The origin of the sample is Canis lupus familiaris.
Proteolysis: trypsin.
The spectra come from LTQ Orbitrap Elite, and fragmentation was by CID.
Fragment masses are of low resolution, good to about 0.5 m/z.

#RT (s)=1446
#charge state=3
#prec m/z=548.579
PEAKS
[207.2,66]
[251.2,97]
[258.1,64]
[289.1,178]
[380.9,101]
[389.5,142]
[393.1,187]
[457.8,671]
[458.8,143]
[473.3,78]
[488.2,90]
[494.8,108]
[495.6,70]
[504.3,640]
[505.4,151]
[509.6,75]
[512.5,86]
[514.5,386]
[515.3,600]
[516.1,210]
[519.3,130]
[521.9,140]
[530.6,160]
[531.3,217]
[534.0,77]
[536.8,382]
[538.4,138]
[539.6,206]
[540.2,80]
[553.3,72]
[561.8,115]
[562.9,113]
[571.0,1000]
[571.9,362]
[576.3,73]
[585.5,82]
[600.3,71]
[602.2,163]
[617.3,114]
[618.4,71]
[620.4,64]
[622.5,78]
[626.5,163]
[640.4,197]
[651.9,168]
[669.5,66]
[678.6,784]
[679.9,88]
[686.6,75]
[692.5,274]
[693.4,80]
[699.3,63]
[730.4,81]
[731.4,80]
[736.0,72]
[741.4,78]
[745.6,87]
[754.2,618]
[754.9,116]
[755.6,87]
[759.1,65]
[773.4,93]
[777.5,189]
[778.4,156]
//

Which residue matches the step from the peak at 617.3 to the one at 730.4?
A difference of 113.1 is observed; it matches leucine or isoleucine (L/I), residue mass 113.1.

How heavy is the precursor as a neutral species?
1642.715 Da, which is the difference m/z − 1.00728 multiplied by 3.

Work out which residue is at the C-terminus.
Lysine, K.

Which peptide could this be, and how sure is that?
HC(+47.98)SQLIHHSYEGGK
Match confidence: 0.90

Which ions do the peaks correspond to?
b2 289.1
y7^2 389.5
y8^2 457.8
b4 504.3
b4 isotope 505.4
y9^2 514.5
y5 553.3
y10^2 571.0
b5-17 600.3
b5 617.3
y6 640.4
y12^2 678.6
b11^2 692.5
b6 730.4
y13^2 754.2
y7 777.5

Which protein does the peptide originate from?
Glutathione S-transferase P (LOC476006, A0A8C0S631), residues 86 to 99.

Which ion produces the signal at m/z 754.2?
Ion: y13^2. m/z: 754.2. Corresponds to the last 13 residues (CSQLIHHSYEGGK), charge 2+.